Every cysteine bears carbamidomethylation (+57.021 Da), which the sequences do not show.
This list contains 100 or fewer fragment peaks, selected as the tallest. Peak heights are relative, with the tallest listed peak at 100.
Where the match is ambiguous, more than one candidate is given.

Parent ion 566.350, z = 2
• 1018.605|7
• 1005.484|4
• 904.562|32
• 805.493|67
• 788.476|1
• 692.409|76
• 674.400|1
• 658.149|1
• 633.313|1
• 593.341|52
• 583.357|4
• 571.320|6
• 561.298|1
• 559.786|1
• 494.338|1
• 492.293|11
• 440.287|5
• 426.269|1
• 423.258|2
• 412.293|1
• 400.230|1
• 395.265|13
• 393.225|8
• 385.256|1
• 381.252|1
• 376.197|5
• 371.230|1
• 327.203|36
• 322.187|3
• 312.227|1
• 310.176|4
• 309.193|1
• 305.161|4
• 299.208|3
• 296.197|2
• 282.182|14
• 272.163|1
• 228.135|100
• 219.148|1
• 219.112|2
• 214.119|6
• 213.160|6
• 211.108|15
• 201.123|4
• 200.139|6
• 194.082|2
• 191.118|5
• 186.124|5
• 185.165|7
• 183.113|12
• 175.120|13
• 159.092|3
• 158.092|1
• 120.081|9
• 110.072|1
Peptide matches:
1. LNVLVTVAFR	almost certain
Modified residues: none
Molecular formula: C53H90N14O13
Protein match: 8-oxo-dGDP phosphatase NUDT18 (NUDT18, Q6ZVK8)
Protein positions: 270-279
Observed mass: 1130.685 Da
Order taken from the database: none
Fragment matches: {"175.120": "y1", "322.187": "y2", "393.225": "y3", "492.293": "y4", "593.341": "y5", "692.409": "y6", "805.493": "y7", "904.562": "y8", "1018.605": "y9", "228.135": "b2", "327.203": "b3", "440.287": "b4", "158.092": "y1-NH3", "305.161": "y2-NH3", "376.197": "y3-NH3", "674.400": "y6-H2O", "211.108": "b2-NH3", "309.193": "b3-H2O", "310.176": "b3-NH3", "423.258": "b4-NH3", "200.139": "a2", "299.208": "a3", "412.293": "a4", "183.113": "int(VT-H2O)", "185.165": "int(VL-CO)", "186.124": "int(NV-CO)", "191.118": "int(AF-CO)", "201.123": "int(VT)", "213.160": "int(VL)", "214.119": "int(NV)", "219.112": "int(AF)", "272.163": "int(TVA)", "312.227": "int(VLV)", "371.230": "int(VTVA)", "426.269": "int(NVLV)", "120.081": "imm F"}

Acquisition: Taxon: Homo sapiens. Fragmentation method: HCD.